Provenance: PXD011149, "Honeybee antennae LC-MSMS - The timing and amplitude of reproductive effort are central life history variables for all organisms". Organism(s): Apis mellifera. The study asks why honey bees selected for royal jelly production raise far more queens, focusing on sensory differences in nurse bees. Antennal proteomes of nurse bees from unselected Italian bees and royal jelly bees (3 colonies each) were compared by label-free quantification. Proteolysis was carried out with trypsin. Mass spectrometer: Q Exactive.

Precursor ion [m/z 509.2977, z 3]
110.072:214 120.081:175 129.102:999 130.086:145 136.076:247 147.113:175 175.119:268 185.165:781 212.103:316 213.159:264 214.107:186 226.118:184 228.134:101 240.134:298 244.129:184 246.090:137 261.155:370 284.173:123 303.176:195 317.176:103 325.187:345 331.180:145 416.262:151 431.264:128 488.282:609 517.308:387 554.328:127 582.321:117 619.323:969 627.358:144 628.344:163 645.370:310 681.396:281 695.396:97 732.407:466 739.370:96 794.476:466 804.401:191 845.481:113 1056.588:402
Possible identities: {"VLEKPNIIMGGINK": "99%"}
Modified residues: none
Matched intensity: 64%
Cleavages seen: 9 of 13
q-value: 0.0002
Species: Apis mellifera
Order not shown by the fragments: V1-L2, E3-K4, P5-N6, G11-I12
Fragment annotation:
147.11 y1
261.16 y2
431.26 y4
488.28 y5
619.32 y6
732.41 y7
1056.59 y10
213.16 b2
681.40 b6
794.48 b7
129.10 y1-H2O
130.09 y1-NH3
244.13 y2-NH3
185.17 a2
212.10 internal PN
228.13 internal NI
246.09 internal MGG
325.19 internal PNI